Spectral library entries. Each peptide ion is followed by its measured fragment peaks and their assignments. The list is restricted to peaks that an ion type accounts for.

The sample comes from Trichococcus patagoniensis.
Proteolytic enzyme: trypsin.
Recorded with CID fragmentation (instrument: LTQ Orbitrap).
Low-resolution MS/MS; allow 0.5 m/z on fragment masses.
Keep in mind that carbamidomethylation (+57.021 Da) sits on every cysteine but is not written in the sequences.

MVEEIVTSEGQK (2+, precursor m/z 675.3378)
461.11|15.75 (y4)
548.36|42.55 (y5)
584.28|13.60 (b5-H2O)
631.20|14.27 (y6-H2O)
649.15|17.88 (y6)
748.09|100.00 (y7)
861.26|45.97 (y8)
889.13|17.52 (b8)
990.38|33.84 (y9)
1000.20|10.94 (b9-H2O)
1119.14|24.88 (y10)
Confidence: secure

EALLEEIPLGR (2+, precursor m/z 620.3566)
427.09|17.60 (b4)
442.39|100.00 (y4)
463.66|11.38 (y8^2+)
520.35|10.20 (y9^2+)
538.20|17.94 (b5-H2O or y5-NH3)
555.43|21.91 (y5)
556.12|21.55 (b5 or y10^2+)
667.29|12.91 (b6-H2O or y6-NH3)
684.53|30.20 (y6)
813.29|61.56 (y7)
926.58|36.31 (y8)
1110.56|9.93 (y10)
Confidence: secure